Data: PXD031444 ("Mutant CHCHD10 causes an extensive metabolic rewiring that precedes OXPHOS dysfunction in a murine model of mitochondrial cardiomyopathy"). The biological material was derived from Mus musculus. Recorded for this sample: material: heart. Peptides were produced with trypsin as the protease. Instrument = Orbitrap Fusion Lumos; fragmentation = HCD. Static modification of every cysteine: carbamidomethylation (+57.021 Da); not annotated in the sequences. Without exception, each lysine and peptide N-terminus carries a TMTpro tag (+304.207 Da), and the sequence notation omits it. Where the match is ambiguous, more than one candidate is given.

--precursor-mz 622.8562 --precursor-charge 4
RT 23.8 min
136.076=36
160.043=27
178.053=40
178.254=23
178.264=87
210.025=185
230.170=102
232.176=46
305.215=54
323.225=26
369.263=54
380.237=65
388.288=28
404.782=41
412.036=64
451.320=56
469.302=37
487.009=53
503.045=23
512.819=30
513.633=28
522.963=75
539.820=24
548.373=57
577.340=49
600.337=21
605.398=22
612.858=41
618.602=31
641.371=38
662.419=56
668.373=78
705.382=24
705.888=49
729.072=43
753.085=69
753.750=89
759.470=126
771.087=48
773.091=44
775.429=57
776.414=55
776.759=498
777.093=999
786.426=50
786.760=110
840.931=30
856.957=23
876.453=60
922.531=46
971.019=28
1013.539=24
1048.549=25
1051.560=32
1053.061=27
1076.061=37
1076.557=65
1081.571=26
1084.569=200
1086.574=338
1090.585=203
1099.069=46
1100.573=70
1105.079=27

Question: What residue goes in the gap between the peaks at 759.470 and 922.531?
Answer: Observed 163.061, residue mass 163.063, matched to tyrosine (Y).

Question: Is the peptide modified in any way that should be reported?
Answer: None to report.

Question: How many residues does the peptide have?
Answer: 15 amino acid residues.

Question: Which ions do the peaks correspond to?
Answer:
m/z 136.076: immonium Y
m/z 305.215: cleaved tag
m/z 369.263: b1++
m/z 380.237: y5++
m/z 404.782: b2++
m/z 451.320: y1
m/z 469.302: b3++
m/z 512.819: b4++
m/z 522.963: b9+++
m/z 539.820: y7++
m/z 548.373: y2
m/z 577.340: b5++
m/z 605.398: y3
m/z 612.858: b6++
m/z 618.602: prec-NH3++++
m/z 641.371: b7++
m/z 662.419: y4
m/z 668.373: y10++
m/z 705.888: b8++
m/z 759.470: y5
m/z 775.429: b9-NH3++
m/z 776.414: y12++
m/z 840.931: y13++
m/z 856.957: b10-NH3++
m/z 876.453: y14++
m/z 922.531: y6
m/z 971.019: b13++

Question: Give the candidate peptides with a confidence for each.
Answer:
1) KAESEAGERYPGGPK (almost certain, 99%)

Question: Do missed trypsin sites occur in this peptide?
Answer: Number missed: 2, directly after K1 and R9.

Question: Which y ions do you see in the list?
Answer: y1, y2, y3, y4, y5, y6, y7, y10, y12, y13 and y14.

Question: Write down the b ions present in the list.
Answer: b1, b2, b3, b4, b5, b6, b7, b8, b9 and b13.

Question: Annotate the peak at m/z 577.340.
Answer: You are looking at b5++ at m/z 577.340, which corresponds to the first 5 residues (KAESE), charge 2+.